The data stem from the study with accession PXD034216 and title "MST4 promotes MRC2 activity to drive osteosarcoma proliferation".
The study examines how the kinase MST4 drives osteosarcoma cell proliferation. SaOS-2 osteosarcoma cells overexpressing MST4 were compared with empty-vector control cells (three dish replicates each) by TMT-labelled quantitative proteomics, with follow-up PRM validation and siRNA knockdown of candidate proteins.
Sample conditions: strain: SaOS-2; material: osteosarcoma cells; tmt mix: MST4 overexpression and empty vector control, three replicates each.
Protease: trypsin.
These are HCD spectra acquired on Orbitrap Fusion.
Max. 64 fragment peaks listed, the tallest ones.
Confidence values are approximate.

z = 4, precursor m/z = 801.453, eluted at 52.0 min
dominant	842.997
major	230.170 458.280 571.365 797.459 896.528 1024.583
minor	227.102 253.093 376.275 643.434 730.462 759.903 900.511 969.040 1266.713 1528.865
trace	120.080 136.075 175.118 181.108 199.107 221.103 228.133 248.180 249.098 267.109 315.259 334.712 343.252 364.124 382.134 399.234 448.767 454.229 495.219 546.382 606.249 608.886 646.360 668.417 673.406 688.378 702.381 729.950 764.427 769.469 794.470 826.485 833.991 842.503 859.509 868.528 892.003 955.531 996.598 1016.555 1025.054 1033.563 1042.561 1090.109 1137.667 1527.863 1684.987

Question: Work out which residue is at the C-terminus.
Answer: Lysine, i.e. K.

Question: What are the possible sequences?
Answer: (tmt)-IDLPEVQIEHDPELEK(tmt)ESPGLK(tmt) - 99%

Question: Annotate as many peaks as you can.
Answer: 199.107: int(PE-CO), 227.102: int(PE), 228.133: int(VQ), 230.170: cleaved tag, 249.098: int(EH-H2O), 253.093: int(HD), 267.109: int(EH), 315.259: a1, 343.252: b1, 364.124: int(EHD-H2O), 376.275: y1, 382.134: int(EHD), 454.229: int(PEVQ), 458.280: b2, 495.219: int(IEHD), 546.382: y3, 571.365: b3, 608.886: y7++, 643.434: y4, 646.360: y13+++, 668.417: b4, 673.406: y8++, 729.950: y9++, 730.462: y5, 759.903: b11++, 769.469: a5, 794.470: y10++, 797.459: b5, 826.485: int(PELEK(tmt)), 833.991: y11-H2O++, 842.997: y11++, 859.509: y6, 868.528: a6, 892.003: y12-NH3++, 896.528: b6, 900.511: y12++, 955.531: int(PELEK(tmt)E), 969.040: y13++, 996.598: a7, 1024.583: b7, 1025.054: y14-NH3++, 1033.563: y14++, 1090.109: y15++, 1137.667: b8, 1266.713: b9, 1684.987: y11

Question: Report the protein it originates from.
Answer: Zinc finger protein 638 (ZNF638, Q14966), residues 1083 to 1104.

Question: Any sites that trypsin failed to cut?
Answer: The number of missed sites is 1: after K16.

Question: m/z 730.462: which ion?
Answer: The peak at m/z 730.462 comes from y5, that is, the last 5 residues (SPGLK), charge 1+.

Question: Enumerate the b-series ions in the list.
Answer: b1, b2, b3, b4, b5, b6, b7, b8, b9 and b11.